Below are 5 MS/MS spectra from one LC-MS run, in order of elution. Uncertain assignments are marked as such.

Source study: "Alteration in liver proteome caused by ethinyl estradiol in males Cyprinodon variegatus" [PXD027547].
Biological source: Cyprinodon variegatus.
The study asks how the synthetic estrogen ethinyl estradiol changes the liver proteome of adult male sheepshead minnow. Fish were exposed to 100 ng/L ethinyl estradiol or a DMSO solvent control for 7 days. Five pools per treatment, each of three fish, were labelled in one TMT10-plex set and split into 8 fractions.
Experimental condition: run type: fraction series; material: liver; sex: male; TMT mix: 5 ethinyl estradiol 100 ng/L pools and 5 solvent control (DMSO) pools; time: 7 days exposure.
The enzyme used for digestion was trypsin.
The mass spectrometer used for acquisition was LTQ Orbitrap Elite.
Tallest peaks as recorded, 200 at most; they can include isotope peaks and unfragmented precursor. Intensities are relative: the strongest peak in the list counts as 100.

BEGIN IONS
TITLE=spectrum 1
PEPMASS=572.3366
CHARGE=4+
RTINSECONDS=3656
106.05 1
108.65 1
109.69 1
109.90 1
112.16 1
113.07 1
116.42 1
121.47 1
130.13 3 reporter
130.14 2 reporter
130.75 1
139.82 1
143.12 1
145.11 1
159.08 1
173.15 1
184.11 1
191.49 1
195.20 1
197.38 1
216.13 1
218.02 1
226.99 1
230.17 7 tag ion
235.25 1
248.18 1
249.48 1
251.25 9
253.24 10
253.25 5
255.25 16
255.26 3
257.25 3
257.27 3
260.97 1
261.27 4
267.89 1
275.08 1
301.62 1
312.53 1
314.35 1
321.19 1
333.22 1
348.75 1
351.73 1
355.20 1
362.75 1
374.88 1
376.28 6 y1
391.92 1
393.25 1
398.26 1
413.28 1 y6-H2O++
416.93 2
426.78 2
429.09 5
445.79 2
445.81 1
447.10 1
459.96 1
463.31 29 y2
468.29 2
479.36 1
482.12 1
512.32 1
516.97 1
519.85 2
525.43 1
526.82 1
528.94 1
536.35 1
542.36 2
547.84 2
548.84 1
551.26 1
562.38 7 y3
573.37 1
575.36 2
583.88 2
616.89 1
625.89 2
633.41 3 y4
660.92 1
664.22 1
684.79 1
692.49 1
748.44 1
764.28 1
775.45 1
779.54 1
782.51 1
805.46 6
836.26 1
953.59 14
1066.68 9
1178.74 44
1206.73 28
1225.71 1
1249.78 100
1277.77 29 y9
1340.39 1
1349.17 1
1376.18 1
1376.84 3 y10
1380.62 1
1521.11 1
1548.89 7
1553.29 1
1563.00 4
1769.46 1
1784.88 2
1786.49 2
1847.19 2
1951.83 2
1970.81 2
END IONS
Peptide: [TMT6plex]-GHQAMRVFRMLPAVSK[TMT6plex], medium
Neutral mass: 2285.317 Da

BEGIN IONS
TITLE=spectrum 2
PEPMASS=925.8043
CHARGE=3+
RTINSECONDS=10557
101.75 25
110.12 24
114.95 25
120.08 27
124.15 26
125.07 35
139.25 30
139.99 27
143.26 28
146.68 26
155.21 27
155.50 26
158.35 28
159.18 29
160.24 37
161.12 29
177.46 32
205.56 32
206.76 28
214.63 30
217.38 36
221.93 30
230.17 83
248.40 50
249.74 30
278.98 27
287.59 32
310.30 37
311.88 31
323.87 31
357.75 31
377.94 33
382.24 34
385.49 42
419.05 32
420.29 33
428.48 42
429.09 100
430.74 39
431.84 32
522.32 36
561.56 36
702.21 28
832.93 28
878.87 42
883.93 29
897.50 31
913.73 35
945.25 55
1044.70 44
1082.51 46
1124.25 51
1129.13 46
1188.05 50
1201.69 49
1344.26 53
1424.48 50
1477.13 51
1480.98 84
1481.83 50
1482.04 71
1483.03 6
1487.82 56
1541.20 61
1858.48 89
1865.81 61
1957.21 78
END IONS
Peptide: no peptide assigned
Neutral mass: 2774.391 Da

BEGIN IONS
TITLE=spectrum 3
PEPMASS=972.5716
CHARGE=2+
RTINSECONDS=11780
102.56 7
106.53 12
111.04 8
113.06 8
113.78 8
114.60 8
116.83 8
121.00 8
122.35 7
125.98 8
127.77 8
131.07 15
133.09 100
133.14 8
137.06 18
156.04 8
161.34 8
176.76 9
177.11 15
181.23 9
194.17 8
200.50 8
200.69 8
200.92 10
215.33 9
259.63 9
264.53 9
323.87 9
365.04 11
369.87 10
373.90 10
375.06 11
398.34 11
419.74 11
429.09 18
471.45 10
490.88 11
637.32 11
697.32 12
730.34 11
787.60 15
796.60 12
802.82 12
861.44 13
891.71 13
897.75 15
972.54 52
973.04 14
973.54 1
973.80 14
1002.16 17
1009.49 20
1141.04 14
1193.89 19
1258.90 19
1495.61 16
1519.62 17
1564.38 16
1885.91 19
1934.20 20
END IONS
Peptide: no confident match
Neutral mass: 1943.129 Da

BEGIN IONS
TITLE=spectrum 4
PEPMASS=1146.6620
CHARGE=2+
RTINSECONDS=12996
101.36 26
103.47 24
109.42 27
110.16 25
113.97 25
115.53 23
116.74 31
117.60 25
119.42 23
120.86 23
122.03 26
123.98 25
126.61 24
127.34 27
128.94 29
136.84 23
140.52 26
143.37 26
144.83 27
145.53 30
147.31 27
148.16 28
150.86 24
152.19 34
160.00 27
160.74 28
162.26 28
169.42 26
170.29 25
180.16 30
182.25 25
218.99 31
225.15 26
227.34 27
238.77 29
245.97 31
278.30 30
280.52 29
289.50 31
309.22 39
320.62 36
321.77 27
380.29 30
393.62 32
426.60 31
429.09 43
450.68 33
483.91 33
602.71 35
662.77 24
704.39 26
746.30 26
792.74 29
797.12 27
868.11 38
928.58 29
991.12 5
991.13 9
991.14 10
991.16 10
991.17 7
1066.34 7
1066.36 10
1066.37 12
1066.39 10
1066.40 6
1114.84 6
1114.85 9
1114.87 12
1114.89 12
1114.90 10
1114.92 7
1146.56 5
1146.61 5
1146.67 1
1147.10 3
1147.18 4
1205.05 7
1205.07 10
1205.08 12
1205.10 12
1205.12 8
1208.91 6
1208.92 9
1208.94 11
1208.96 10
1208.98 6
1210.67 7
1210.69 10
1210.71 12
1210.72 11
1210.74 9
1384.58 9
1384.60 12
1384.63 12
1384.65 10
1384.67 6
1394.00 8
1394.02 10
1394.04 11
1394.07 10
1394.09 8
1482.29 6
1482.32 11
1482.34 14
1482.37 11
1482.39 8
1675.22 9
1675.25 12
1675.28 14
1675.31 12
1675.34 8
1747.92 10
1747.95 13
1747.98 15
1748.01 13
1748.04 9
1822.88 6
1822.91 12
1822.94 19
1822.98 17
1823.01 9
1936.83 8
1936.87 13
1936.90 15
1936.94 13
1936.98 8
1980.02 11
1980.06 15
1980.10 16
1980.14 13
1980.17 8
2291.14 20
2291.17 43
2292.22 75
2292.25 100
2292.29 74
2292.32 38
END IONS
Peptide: none found
Neutral mass: 2291.309 Da

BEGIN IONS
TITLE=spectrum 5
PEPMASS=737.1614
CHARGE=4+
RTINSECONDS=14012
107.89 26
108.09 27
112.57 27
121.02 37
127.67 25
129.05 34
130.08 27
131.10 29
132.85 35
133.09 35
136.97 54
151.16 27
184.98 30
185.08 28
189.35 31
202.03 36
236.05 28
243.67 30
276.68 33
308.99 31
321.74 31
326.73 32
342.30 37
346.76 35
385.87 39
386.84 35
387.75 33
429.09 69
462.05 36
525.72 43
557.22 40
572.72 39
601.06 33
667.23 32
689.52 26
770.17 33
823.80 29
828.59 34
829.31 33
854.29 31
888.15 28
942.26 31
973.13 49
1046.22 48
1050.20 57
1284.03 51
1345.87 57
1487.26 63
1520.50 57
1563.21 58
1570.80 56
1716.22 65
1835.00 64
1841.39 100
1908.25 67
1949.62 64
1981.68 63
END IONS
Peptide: no confident match
Neutral mass: 2944.616 Da